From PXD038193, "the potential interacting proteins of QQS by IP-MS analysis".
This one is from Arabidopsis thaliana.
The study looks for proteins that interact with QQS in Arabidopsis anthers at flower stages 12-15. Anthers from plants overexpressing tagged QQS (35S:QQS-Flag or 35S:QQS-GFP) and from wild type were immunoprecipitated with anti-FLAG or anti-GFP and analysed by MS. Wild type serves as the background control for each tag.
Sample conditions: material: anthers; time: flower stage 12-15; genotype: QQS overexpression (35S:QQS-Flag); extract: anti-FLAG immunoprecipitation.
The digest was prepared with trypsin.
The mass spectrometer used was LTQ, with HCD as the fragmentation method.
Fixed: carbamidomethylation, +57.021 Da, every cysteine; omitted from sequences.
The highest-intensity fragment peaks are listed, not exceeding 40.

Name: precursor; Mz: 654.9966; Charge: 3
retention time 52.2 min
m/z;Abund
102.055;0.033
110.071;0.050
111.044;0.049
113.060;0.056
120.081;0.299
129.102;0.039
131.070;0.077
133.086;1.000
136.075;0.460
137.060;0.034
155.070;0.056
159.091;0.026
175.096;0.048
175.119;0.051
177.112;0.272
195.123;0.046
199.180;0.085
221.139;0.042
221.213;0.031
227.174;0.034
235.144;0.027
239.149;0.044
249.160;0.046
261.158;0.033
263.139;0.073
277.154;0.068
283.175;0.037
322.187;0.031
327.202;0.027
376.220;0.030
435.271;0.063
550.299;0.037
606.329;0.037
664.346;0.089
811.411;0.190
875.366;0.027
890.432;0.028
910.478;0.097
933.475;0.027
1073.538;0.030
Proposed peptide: LISNQGNYYVFNDIFR [0.99]
Modifications: none; Molecular formula: C91H131N23O26; Monoisotopic mass: 1961.9636 Da; Intensity explained: 39%; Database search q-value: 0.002; Protein's organism: Arabidopsis thaliana; Observed mass: 1961.968 Da; Cleavage: one end was not made by the enzyme
Annotation: imm(F) at 120.081, imm(Y) at 136.075, y1 at 175.119, a2 at 199.180, b2 at 227.174, y2 at 322.187, y3 at 435.271, y4 at 550.299, y5 at 664.346, y6 at 811.411, b8 at 890.432, y7 at 910.478, y8 at 1073.538